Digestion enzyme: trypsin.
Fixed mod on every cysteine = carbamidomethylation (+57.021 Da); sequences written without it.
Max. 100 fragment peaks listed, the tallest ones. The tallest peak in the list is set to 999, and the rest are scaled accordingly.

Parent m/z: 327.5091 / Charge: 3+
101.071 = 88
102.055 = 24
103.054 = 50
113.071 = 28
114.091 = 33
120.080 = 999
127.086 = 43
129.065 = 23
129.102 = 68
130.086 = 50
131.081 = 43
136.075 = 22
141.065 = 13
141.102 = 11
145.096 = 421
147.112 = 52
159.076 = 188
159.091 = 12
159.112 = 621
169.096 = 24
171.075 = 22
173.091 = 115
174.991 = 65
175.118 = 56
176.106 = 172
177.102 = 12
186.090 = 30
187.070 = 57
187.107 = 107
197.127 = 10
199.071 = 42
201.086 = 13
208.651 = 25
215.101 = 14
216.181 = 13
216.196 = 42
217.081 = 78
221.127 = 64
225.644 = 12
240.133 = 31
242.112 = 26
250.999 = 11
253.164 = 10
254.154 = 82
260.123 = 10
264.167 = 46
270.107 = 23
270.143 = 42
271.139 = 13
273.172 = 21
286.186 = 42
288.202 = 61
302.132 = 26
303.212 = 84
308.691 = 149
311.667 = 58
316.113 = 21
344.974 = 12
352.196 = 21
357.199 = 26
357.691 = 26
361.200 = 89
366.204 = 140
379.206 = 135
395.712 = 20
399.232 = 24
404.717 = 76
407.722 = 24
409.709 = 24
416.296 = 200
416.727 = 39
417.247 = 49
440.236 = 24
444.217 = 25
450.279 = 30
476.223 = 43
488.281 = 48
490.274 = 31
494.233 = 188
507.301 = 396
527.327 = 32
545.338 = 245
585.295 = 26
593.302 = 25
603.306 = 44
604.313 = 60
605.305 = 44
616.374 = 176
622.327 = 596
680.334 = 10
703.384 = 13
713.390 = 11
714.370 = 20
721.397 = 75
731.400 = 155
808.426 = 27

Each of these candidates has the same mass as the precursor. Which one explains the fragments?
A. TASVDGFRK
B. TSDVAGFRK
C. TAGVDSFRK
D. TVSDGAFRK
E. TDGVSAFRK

A, sequence TASVDGFRK.

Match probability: 99%
Peaks accounted for:
120.080: imm F
129.102: y1-H2O
130.086: y1-NH3
131.081: internal AS-CO
141.065: internal AS-H2O
145.096: a2
147.112: y1
159.076: internal AS
159.112: internal SV-CO
169.096: internal SV-H2O
173.091: b2
187.107: internal SV
215.101: internal VD
225.644: y3^2
242.112: b3-H2O
254.154: y4^2
260.123: b3
286.186: y2-NH3
302.132: internal SVD
303.212: y2
311.667: y5^2
352.196: y6-H2O^2
361.200: y6^2
395.712: y7-H2O^2
404.717: y7^2
440.236: y8^2
450.279: y3
476.223: internal DGFR
490.274: y4-NH3
507.301: y4
604.313: y5-H2O
605.305: y5-NH3
622.327: y5
703.384: y6-H2O
721.397: y6
808.426: y7